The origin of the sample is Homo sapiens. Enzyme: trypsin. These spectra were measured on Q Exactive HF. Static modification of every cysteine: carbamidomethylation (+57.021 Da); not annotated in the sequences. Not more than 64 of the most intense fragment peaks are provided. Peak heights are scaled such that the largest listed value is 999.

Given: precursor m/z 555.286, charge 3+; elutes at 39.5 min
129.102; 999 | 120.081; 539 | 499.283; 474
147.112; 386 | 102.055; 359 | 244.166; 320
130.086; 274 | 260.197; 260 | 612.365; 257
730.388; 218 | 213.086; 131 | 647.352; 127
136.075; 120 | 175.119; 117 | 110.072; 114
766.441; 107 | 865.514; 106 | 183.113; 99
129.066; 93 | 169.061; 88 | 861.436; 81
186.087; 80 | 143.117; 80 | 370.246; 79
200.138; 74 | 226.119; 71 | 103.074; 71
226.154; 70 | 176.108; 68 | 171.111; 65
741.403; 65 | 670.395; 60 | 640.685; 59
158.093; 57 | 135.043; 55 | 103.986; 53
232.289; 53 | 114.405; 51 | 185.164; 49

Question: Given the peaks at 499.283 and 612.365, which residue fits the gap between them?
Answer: Observed difference: 113.082. Matching residue: leucine or isoleucine (L/I). Residue mass: 113.084.

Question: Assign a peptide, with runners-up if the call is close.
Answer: KAVAEIEEM[Oxidation]CNILK
Probability correct: 99%

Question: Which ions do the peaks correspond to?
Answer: [(147.112, "y1"), (260.197, "y2"), (244.166, "y4²⁺"), (647.352, "y5"), (200.138, "b2"), (370.246, "b4"), (499.283, "b5"), (612.365, "b6"), (741.403, "b7"), (129.102, "y1-H2O"), (130.086, "y1-NH3"), (730.388, "y6-CH4SO"), (183.113, "b2-NH3"), (102.055, "imm. E")]

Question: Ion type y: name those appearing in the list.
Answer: y1, y2, y4 and y5.

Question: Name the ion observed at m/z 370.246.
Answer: That peak, m/z 370.246, is b4: the first 4 residues (KAVA), charge 1+.